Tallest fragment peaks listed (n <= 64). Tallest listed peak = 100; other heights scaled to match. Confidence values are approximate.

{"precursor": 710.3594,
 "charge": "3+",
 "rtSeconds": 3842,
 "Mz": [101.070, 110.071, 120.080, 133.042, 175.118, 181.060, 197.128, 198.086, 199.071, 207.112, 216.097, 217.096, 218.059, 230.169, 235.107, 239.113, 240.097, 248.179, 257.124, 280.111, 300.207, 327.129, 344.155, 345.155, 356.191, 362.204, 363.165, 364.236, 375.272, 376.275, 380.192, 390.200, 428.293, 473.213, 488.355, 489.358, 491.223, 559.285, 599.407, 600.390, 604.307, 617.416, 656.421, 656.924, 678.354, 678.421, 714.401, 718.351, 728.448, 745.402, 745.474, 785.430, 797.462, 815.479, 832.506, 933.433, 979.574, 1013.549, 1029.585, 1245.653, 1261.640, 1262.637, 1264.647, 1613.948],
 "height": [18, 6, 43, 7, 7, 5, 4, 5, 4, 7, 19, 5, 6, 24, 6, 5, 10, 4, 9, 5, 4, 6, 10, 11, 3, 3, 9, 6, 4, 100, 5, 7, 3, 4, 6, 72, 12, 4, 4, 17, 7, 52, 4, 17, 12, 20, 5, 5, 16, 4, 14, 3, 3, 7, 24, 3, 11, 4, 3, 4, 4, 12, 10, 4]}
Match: FSQQLNSQGC[+57.0215]FSQQIK[+229.1629] - 0.99
Modified residues: carbamidomethylation on C10 and a TMT 6/10/11-plex tag on K16
Mass error: -0.5 ppm
Matched intensity: 72%
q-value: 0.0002
Protein: Alpha-2-macroglobulin (A2M, A0ABI7YCN6)
Observed mass: 2128.056 Da
Residues the ladder does not order: F1-S2, S7-Q8, G9-C10
Matched peaks: [(376.275, "y1"), (489.358, "y2"), (617.416, "y3"), (745.474, "y4"), (832.506, "y5"), (979.574, "y6"), (235.107, "b2"), (363.165, "b3"), (491.223, "b4"), (604.307, "b5"), (718.351, "b6"), (933.433, "b8"), (599.407, "y3-H2O"), (600.390, "y3-NH3"), (728.448, "y4-NH3"), (815.479, "y5-NH3"), (217.096, "b2-H2O"), (345.155, "b3-H2O"), (473.213, "b4-H2O"), (207.112, "a2"), (198.086, "internal-SQ-H2O"), (216.097, "internal-SQ"), (218.059, "internal-GC[+57.0215]"), (257.124, "internal-QQ"), (344.155, "internal-SQQ"), (356.191, "internal-QLN"), (101.070, "Imm-Q"), (120.080, "Imm-F"), (133.042, "Imm-C(cam)"), (230.169, "tag ion")]

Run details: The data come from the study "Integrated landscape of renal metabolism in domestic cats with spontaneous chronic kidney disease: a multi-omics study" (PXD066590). The biological source of the sample is Felis catus. Sample conditions: material: kidney cortex. Enzyme: trypsin. Data acquired on Orbitrap Fusion Lumos.